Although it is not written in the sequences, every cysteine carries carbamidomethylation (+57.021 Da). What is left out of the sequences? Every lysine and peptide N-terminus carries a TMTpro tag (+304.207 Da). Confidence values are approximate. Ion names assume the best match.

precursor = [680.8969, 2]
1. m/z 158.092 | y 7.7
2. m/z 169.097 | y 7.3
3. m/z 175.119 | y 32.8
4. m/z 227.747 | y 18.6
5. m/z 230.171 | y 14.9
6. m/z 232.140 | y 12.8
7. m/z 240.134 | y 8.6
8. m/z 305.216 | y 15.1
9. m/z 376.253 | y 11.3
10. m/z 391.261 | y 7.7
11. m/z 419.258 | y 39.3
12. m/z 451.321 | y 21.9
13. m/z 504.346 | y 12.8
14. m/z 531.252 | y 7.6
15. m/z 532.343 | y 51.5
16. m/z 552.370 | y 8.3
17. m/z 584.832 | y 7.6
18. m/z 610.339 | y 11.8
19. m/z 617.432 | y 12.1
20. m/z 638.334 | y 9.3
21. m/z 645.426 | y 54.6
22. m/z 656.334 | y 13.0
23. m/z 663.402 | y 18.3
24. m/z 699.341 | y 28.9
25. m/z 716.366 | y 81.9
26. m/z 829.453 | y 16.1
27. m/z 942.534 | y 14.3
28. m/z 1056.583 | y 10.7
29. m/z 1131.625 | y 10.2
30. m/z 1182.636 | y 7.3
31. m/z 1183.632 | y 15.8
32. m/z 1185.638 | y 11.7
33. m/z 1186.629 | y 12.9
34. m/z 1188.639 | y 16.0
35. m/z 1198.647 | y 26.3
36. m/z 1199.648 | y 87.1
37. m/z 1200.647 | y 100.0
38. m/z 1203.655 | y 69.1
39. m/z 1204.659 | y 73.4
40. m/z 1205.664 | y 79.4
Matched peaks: y1 (175.12); y8 (716.37); y9 (829.45); y10 (942.53); b1 (419.26); b2 (532.34); b3 (645.43); y1-NH3 (158.09); y6-NH3 (531.25); y8-NH3 (699.34); a1 (391.26); a2 (504.35); a3 (617.43); int(PAA) (240.13); whole tag (305.22)
Ranking: {"NLIPAAAGSSR": 0.90}
Formula: C52[13C]7H102N16[15N]2O18 | Monoisotopic mass: 1359.7795 Da | Precursor error: -0.2 ppm | Bond coverage: 4 of 10 | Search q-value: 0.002 | Protein: Plexin-A3 (PLXNA3, P51805) | Position in protein: 1150-1160 | Organism: Homo sapiens | Observed mass: 1359.779 Da | Order not shown by the fragments: P4-S10

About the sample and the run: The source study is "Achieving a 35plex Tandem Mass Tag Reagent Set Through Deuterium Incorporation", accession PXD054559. The sample was obtained from Homo sapiens. Experimental condition: material: cells. The peptides result from digestion with trypsin. Peptide fragmentation: HCD.